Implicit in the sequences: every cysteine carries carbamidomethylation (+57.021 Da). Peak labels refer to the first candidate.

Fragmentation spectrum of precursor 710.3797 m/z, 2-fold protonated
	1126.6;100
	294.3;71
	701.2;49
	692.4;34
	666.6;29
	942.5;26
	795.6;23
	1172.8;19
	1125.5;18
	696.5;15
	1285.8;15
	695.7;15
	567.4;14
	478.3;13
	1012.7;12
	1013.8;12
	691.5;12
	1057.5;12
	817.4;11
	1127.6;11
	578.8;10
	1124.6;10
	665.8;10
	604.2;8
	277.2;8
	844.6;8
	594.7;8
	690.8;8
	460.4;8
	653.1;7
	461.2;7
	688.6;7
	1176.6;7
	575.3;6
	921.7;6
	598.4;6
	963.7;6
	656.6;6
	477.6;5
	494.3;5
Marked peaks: 294.3 -> y2+ +IR[Label:13C(6)], 567.4 -> y5+ +TGD, 696.5 -> y6+ +E, 795.6 -> y7+ +V, 942.5 -> y8+ +F, 1057.5 -> y9+ +D, 1172.8 -> y10+ +D, 1285.8 -> y11+ +L, 478.3 -> b4+, 1126.6 -> b10+, 277.2 -> y2-NH3+, 460.4 -> b4-H2O+, 701.2 -> prec-H2O++, 1127.6 -> b10+ isotope
Call: K[Label:13C(6)]LDDFVETGDIR[Label:13C(6)], confident
Elemental formula: C49[13C]12H98N16O22
Calculated monoisotopic mass: 1418.7444 Da
Explained intensity: 58%
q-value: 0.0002
Protein's organism: Mus musculus
Residues the ladder does not order: T8-D10, I11-R12

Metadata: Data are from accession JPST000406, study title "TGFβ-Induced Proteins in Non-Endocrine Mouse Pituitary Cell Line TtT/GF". Species sampled: Mus musculus. Sample conditions: strain: TtT/GF; material: cultured cells; silac mix: vehicle (light) and SB431542 TGFβ receptor I inhibitor (heavy); fraction: fraction 3. The peptides come from proteins digested with trypsin. Recorded on LTQ Orbitrap. Fragment masses are of low resolution, good to about 0.5 m/z.